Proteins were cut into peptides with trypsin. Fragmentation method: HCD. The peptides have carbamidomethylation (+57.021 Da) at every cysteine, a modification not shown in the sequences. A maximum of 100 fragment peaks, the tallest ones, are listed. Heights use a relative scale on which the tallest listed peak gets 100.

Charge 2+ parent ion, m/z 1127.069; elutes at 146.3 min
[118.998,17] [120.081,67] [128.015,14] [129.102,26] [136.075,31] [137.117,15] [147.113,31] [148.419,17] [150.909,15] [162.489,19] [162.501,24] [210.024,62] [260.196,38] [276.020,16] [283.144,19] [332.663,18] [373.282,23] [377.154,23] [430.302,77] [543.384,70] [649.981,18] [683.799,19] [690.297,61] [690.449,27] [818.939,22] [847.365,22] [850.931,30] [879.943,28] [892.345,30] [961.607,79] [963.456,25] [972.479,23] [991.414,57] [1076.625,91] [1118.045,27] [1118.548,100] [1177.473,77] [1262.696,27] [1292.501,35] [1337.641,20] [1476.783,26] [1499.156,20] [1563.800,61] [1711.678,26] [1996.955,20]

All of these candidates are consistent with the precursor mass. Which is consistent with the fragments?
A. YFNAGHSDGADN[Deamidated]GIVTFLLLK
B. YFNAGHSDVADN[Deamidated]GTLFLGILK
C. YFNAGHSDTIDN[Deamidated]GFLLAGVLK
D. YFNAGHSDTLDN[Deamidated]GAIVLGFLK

YFNAGHSDVADN[Deamidated]GTLFLGILK, option B.

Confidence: firm, 99%
Ion assignments: 120.081 -> immonium F; 129.102 -> y1-H2O; 136.075 -> immonium Y; 147.113 -> y1; 260.196 -> y2; 283.144 -> a2; 373.282 -> y3; 430.302 -> y4; 543.384 -> y5; 690.297 -> b6; 690.449 -> y6; 847.365 -> b16-NH3^2+; 850.931 -> y16^2+; 892.345 -> b8; 961.607 -> y9; 991.414 -> b9; 1076.625 -> y10; 1118.045 -> precursor-H2O^2+; 1118.548 -> precursor-NH3^2+; 1177.473 -> b11; 1262.696 -> y12; 1292.501 -> b12; 1476.783 -> y14; 1563.800 -> y15